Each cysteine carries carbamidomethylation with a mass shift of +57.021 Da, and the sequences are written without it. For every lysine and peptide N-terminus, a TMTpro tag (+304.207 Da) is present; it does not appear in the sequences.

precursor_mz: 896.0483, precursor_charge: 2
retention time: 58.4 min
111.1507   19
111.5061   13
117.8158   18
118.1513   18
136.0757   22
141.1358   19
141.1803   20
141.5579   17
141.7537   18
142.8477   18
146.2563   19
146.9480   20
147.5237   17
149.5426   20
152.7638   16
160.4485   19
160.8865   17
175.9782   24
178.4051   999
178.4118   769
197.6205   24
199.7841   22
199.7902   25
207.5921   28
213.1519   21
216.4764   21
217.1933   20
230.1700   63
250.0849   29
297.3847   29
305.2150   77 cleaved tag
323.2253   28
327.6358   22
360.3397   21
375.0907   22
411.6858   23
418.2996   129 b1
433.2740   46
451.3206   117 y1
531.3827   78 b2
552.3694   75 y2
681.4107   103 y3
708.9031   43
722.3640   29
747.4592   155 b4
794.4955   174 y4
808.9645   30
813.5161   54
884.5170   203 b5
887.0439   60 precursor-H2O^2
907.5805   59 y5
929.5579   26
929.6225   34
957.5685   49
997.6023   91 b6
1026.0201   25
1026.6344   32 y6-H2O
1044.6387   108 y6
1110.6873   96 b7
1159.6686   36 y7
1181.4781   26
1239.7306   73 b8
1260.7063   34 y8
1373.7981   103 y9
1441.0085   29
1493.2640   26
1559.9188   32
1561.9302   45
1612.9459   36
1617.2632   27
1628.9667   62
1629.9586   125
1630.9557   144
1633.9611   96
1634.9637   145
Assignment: ILTDHILETK (very strong)
Chemical formula: C69[13C]14H141N15[15N]4O23
Theoretical neutral mass: 1790.0799 Da
Bonds covered: 9 of 9
Neutral mass: 1790.082 Da
Cleavage: one end was not made by the enzyme

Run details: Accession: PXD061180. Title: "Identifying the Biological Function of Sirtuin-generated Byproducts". Biological source: Homo sapiens. The protein sample was treated with trypsin for digestion. Note that the data were acquired on Orbitrap Fusion Lumos with HCD fragmentation.